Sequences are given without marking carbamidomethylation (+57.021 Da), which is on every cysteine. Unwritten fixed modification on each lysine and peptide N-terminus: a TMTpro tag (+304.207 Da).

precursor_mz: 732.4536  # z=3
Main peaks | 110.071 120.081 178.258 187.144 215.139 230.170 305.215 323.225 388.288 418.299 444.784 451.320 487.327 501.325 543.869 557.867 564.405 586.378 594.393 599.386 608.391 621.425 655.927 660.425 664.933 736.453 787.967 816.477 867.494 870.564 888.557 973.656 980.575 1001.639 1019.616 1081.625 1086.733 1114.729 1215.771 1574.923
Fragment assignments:
187.144	internal-LT-CO
215.139	internal-LT
305.215	whole tag
444.784	b5++
451.320	y1
501.325	b6++
557.867	b7++
564.405	y2
599.386	b8-H2O++
608.391	b8++
621.425	y3
655.927	b9-H2O++
664.933	b9++
736.453	y4
787.967	b11++
816.477	b12++
867.494	y5
888.557	b5
980.575	y6
1001.639	b6
1081.625	y7
1086.733	a7
1114.729	b7
1215.771	b8
1574.923	b11
First choice: RIVSQLLTLMDGLK, 0.98
Modifications: only the fixed ones
Elemental formula: C86[13C]14H177N21[15N]4O26S
Mass error: +1.0 ppm
Cleavages seen: 9 of 13
Precursor neutral mass: 2194.339 Da
Order taken from the database: R1-Q5

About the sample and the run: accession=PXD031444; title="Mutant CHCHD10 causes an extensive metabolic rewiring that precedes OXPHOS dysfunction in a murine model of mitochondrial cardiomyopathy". Organism of origin: Mus musculus. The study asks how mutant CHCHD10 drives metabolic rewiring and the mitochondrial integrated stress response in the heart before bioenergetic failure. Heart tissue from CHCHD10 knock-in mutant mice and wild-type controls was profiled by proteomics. Experimental condition: material: heart. Peptides were produced with trypsin as the protease. Spectra were recorded on Orbitrap Fusion Lumos using HCD fragmentation.